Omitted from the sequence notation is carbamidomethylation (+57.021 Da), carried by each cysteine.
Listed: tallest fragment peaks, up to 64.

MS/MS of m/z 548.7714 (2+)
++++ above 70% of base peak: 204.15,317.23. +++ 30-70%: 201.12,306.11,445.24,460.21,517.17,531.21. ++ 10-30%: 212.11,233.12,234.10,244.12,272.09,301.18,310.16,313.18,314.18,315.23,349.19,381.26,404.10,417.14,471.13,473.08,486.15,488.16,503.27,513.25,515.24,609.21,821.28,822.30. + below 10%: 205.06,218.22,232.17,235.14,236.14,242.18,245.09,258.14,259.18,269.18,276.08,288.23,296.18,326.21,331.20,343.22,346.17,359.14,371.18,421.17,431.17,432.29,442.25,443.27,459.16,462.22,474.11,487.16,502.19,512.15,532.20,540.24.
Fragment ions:
mz,ion
310.16,y2
609.21,y5
821.28,y7
276.08,b2
488.16,b4
421.17,y3-H2O
258.14,b2-H2O
259.18,b2-NH3
471.13,b4-NH3
822.30,y7 isotope
Candidates, best first:
- KM(+15.99)PDIGEYK, 90%
Formula: C48H77N11O16S
Precursor mass error: +1.1 ppm
Explained intensity: 12%
Bond coverage: 3 of 8
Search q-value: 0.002
From protein: Iron-sulfur cluster assembly protein SufB (sufB, O32162)
Position in protein: 4-12
Neutral mass: 1095.528 Da

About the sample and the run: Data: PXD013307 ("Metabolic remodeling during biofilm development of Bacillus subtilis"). The biological source of the sample is Bacillus subtilis subsp. subtilis NCIB 3610 = ATCC 6051 = DSM 10. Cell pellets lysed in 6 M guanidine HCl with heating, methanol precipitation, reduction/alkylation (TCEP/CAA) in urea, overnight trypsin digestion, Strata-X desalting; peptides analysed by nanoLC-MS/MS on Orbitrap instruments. Experimental condition: strain: NCIB 3610; material: pellicle biofilm cells; time: 32 h. Digestion enzyme: trypsin. Fragmentation: HCD. Fragment tolerance: 0.5 m/z.